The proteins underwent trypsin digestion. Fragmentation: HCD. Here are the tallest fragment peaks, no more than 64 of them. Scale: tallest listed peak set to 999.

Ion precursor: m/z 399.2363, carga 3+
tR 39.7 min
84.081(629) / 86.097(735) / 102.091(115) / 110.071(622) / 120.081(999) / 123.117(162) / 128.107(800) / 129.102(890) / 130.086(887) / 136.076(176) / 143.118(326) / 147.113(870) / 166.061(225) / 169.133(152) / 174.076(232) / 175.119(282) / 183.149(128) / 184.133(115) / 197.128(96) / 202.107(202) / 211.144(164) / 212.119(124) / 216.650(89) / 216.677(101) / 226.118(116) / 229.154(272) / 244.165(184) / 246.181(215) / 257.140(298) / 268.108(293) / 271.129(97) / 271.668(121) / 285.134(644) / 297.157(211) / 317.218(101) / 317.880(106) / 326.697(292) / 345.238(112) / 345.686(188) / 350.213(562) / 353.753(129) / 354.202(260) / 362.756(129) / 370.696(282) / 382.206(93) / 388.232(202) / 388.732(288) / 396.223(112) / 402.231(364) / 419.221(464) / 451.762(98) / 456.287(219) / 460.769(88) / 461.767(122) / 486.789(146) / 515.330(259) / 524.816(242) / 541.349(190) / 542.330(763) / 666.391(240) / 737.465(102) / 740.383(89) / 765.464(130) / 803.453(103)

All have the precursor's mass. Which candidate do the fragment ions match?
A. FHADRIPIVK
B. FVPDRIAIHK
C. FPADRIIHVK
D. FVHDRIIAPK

Choice A (FHADRIPIVK).

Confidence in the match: almost certain, 99%
Annotated peaks: 84.081 imm. K-NH3; 86.097 imm. L/I; 110.071 imm. H; 120.081 imm. F; 129.102 y1-H2O; 130.086 y1-NH3; 147.113 y1; 229.154 y2-NH3; 246.181 y2; 257.140 a2; 285.134 b2; 350.213 y9^3; 370.696 b6^2; 419.221 b7^2; 456.287 y8^2; 524.816 y9^2; 740.383 b6